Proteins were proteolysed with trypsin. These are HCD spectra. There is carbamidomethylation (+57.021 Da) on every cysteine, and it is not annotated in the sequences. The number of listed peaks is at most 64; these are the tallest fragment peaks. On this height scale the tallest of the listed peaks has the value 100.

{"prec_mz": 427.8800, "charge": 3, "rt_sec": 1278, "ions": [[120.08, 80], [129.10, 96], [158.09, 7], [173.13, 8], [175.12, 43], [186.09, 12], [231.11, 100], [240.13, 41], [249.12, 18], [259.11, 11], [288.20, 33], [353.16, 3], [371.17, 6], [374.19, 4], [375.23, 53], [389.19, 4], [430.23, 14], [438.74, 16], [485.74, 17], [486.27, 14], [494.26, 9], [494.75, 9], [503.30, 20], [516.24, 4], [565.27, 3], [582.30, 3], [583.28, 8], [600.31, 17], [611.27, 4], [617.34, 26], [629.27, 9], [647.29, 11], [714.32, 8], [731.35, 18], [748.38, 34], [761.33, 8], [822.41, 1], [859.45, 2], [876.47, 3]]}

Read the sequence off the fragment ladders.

A precursor at m/z 427.8800 with charge 3+ means a neutral mass of 1280.618 Da.

Stepping through the y ions from the C-terminus, beginning from water plus a proton (19.018):
y1 175.12: +156.10 = R
y2 288.20: +113.08 = L/I
y3 375.23: +87.03 = S
y4 503.30: +128.07 = Q
y5 617.34: +114.04 = N
y6 748.38: +131.04 = M
y7 876.47: +128.09 = K
From the end of the y ladder to the whole peptide (MH+): 405.16 = residues left unassigned

Result: (405.16 Da)KMNQSLR, incomplete where a mass is shown. Any L could be I.

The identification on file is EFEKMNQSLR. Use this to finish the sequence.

- EFE: calculated 405.154, observed 405.16
The peptide's calculated mass is 1280.618 Da.

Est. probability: 0.99
Identified fragments: 120.08 imm F; 375.23 y3; 175.12 y1; 748.38 y6; 288.20 y2; 617.34 y5; 503.30 y4; 249.12 a2; 731.35 y6-NH3; 600.31 y5-NH3; 438.74 y7++; 430.23 y7-NH3++; 259.11 b2-H2O; 647.29 b5-H2O; 494.26 y8-H2O++; 494.75 y8-NH3++; 761.33 b6-H2O; 158.09 y1-NH3; 371.17 int. EKM-H2O; 516.24 b4-H2O; 374.19 int. KMN; 389.19 int. EKM; 876.47 y7; 859.45 y7-NH3